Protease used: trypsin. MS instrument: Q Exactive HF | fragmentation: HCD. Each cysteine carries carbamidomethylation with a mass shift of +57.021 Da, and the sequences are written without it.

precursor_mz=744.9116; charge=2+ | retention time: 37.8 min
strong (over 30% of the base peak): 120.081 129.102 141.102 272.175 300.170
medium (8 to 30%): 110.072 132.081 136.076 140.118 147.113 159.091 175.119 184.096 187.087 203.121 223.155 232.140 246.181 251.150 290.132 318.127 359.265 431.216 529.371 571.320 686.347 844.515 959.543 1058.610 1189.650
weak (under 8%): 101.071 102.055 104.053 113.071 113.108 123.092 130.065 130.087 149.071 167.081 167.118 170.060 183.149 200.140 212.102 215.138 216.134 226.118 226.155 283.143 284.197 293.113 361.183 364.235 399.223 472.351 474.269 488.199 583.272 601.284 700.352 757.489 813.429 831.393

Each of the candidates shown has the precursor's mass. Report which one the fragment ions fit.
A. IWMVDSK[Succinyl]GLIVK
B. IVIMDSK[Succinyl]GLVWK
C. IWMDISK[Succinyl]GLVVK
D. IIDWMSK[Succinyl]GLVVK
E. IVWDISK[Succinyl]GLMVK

A = IWMVDSK[Succinyl]GLIVK. How many b and y ions does each candidate match? 12 for A, 1 for B, 6 for C, 2 for D and 2 for E.

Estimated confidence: 0.98
Assignments:
mz,ion
147.11,y_1
246.18,y_2
359.27,y_3
472.35,y_4
529.37,y_5
757.49,y_6
844.52,y_7
959.54,y_8
1058.61,y_9
1189.65,y_10
300.17,b_2
431.22,b_3
129.10,y_1-H2O
130.09,y_1-NH3
272.18,a_2
284.20,int. GLI
399.22,int. K[Succinyl]GL
488.20,int. DSK[Succinyl]G
104.05,imm. M
159.09,imm. W